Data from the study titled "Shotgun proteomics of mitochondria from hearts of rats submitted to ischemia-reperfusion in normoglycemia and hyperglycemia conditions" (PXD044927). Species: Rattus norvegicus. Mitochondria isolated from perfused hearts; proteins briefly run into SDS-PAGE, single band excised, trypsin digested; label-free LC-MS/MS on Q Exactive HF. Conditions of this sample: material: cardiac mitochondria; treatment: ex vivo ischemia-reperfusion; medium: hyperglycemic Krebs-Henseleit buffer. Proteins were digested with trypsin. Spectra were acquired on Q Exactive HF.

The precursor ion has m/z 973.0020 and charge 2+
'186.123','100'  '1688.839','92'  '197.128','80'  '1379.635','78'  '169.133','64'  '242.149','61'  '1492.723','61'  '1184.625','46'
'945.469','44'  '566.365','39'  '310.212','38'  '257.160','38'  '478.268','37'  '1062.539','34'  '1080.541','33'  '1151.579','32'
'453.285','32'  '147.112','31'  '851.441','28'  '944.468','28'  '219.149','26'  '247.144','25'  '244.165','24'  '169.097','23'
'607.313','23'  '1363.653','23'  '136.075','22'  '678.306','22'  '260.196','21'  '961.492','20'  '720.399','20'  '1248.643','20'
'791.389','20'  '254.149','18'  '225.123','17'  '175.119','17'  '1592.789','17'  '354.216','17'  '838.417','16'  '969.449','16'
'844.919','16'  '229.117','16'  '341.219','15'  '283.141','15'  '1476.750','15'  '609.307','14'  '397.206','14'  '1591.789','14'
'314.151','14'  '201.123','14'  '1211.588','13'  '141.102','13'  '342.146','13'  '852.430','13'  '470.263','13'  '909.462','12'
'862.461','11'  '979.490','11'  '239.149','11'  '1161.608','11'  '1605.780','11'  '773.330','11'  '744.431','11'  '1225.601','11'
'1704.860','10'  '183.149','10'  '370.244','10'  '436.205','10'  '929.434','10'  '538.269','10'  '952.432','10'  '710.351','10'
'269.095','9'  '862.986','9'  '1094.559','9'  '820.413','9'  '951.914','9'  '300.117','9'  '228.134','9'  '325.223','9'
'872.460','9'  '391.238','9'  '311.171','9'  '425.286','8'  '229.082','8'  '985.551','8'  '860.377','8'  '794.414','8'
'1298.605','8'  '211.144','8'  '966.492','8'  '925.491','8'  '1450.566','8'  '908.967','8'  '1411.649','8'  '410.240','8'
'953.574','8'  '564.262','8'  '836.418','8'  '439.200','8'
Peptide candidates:
#1 AGKPVIC[Nethylmaleimide]ATQMLESMIK (0.99)
Molecular formula: C84H145N21O25S3
Precursor error: +0.6 ppm
Bonds covered: 15 of 16
Observed mass: 1943.989 Da
Residues whose order the peaks leave open: A1-G2
Peak annotations: 147.112: y1 +K, 260.196: y2 +I, 391.238: y3 +M, 478.268: y4 +S, 607.313: y5 +E, 720.399: y6 +L, 851.441: y7 +M, 979.490: y8 +Q, 1080.541: y9 +T, 1151.579: y10 +A, 1379.635: y11 +C[Nethylmaleimide], 1492.723: y12 +I, 1591.789: y13 +V, 1688.839: y14 +P, 844.919: y14(2+), 908.967: y15(2+) +K, 257.160: b3 +AGK, 354.216: b4 +P, 453.285: b5 +V, 566.365: b6 +I, 794.414: b7 +C[Nethylmaleimide], 966.492: b9 +AT, 1094.559: b10 +Q, 1225.601: b11 +M, 961.492: y8-H2O, 1062.539: y9-H2O, 836.418: y14-NH3(2+), 239.149: b3-H2O, 425.286: a5, 310.212: int(PVI), 325.223: int(KPV), 538.269: int(PVIC[Nethylmaleimide]), 609.307: int(PVIC[Nethylmaleimide]A), 710.351: int(PVIC[Nethylmaleimide]AT), 909.462: y15(2+) 13C, 1592.789: y13 13C